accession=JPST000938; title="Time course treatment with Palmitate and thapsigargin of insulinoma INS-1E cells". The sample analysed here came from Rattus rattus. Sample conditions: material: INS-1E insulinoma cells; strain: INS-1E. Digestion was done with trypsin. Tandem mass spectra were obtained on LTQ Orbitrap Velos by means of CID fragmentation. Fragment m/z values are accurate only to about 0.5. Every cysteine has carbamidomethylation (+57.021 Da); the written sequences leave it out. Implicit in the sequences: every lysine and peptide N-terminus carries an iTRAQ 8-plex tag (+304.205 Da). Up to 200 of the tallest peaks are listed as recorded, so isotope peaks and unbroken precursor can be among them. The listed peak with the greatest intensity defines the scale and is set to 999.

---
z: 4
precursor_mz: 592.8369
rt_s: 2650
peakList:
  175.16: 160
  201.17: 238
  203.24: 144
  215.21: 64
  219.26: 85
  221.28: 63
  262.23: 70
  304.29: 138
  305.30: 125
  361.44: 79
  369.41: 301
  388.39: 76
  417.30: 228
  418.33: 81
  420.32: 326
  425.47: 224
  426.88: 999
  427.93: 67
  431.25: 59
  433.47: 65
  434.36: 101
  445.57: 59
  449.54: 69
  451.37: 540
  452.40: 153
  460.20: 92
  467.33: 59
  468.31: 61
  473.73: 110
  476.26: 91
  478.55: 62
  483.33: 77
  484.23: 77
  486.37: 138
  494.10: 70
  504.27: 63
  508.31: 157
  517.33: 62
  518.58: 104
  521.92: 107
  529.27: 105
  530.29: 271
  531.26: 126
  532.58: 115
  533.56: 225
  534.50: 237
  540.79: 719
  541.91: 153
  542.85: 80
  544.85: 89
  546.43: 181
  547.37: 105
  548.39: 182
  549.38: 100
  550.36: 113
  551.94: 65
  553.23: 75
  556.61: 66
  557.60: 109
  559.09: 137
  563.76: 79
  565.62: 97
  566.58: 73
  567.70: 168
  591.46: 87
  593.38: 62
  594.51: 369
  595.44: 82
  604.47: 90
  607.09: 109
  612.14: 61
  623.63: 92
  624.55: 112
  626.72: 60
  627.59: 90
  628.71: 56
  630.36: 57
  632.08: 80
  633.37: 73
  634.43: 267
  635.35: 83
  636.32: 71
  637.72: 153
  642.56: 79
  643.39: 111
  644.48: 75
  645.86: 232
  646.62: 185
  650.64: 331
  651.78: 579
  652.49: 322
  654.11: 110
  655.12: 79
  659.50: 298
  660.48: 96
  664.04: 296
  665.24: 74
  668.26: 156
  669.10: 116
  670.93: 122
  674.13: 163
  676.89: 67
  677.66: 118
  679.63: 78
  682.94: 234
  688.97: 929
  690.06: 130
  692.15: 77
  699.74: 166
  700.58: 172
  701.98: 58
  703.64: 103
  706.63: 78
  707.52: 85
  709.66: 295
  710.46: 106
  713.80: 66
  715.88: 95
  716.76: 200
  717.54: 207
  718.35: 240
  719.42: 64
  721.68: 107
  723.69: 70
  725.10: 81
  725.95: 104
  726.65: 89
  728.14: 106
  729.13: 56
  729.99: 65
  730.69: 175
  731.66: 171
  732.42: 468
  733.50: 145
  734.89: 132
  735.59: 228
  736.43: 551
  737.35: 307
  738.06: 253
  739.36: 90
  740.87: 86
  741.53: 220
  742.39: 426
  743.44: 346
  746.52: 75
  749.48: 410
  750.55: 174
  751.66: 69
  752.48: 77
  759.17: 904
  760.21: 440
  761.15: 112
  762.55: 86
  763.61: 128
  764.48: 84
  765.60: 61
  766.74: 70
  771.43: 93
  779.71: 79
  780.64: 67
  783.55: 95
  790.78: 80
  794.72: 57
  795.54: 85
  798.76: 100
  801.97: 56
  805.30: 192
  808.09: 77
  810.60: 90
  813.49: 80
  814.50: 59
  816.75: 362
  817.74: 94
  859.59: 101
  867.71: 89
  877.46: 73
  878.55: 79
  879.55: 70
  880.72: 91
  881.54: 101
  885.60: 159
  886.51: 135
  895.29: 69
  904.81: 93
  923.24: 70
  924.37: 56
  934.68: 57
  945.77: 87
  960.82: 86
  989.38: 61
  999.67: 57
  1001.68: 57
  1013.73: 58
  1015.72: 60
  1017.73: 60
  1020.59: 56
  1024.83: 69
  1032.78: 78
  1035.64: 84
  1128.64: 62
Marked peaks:
mz,ion
451.37,y1 +K
736.43,y3 +ER
624.55,y7^2
668.26,y8^2 +S
810.60,y11^2 +ATL
540.79,y11^3
650.64,y14^3 +VDD
420.32,b1 +D
634.43,b3 +VD
749.48,b4 +D
881.54,b13^2
434.36,y1-NH3
452.40,y1 iso1
635.35,b3 iso1
737.35,y3 iso1
750.55,b4 iso1
Likeliest peptide: DVDDATLSRLELERK
Probability correct: 45%
Next best: KDVDDATLSRLELER, probability 40%
The fragments do not clearly separate these candidates.
Neutral mass: 2367.318 Da